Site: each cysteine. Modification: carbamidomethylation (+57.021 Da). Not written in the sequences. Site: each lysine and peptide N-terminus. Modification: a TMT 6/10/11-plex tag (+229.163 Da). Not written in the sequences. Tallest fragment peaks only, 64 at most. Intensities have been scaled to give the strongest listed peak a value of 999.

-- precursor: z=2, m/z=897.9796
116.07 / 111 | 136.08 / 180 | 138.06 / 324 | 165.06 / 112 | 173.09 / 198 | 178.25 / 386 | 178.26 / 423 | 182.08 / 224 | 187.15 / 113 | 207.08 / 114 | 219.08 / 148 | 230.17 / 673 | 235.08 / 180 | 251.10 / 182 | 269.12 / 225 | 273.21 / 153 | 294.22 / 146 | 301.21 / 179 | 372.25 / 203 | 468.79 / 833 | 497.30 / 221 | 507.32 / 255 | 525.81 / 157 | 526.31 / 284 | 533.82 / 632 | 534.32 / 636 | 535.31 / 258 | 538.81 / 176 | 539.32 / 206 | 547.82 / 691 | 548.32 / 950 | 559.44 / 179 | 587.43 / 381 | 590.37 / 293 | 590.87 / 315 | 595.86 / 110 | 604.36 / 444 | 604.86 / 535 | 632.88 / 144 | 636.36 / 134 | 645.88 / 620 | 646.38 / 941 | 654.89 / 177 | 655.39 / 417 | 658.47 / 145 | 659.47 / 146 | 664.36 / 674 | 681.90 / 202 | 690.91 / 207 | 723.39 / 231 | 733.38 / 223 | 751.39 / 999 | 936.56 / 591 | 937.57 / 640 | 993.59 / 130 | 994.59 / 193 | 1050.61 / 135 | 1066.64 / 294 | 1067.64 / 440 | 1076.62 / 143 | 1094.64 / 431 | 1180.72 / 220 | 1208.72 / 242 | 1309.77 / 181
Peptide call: KAYDGTITAM(+15.99)SY
Match confidence: 99%
Lower-ranked matches: none
PTMs: oxidation on M10 | Chemical formula: C74[13C]8H129N15[15N]2O25S | Monoisotopic mass: 1793.9275 Da | From protein: CO-methylating acetyl-CoA synthase (Dhaf_2797, B8FXA2) | Position in protein: 24-35 | Order not shown by the fragments: Y3-D4, A9-M10
Identified fragments: 646.38 = b8-18^2+i, 547.82 = b6^2, 230.17 = cleaved tag, 937.57 = b4+i, 645.88 = b8-18^2, 936.56 = b4, 604.86 = b7^2+i, 604.36 = b7^2, 1094.64 = b6, 587.43 = b1, 1066.64 = a6, 269.12 = y2, 182.08 = y1, 539.32 = b6-18^2+i, 251.10 = y2-18, 136.08 = imm Y, 559.44 = a1, 654.89 = b8^2, 538.81 = b6-18^2, 658.47 = b2, 1076.62 = b6-18, 993.59 = b5

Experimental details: The analysed material came from Desulfitobacterium hafniense DCB-2. Recorded for this sample: strain: DCB-2; material: cells; extract: OFF-Gel peptide fraction; fraction: 06. Digestion protease: trypsin. The peptide ions were fragmented by HCD; the mass spectrometer was Orbitrap Fusion Lumos.